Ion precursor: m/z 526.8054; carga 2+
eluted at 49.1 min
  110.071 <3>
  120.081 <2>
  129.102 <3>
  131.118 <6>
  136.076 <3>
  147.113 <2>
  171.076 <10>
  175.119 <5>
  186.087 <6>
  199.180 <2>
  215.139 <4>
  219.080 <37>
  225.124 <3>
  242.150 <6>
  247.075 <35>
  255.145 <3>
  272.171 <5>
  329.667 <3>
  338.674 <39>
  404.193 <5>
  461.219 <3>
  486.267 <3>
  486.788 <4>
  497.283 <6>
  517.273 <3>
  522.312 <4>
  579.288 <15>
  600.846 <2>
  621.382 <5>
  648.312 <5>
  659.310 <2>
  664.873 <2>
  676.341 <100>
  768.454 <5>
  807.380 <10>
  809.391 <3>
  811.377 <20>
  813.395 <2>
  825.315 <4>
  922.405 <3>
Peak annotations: 175.119 -> y1, 272.171 -> y2, 522.312 -> y4, 621.382 -> y5, 768.454 -> y6, 186.087 -> b2, 255.145 -> y2-NH3, 110.071 -> Imm-H, 120.081 -> Imm-F
Best match: ANVFVHLPR - 90%
Elemental formula: C49H77N15O11; Theoretical neutral mass: 1051.5927 Da; Precursor error: +3.4 ppm; Explained intensity: 10%; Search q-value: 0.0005; Protein: Insulin-like growth factor-binding protein complex acid labile subunit (Igfals, P35859); Order not shown by the fragments: A1-N2, H6-L7

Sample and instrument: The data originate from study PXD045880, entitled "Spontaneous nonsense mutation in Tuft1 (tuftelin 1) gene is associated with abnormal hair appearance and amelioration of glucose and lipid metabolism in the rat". The sample was prepared from Rattus norvegicus. The enzyme used for digestion was trypsin. Spectra were acquired by HCD fragmentation; the instrument was Orbitrap Exploris 480.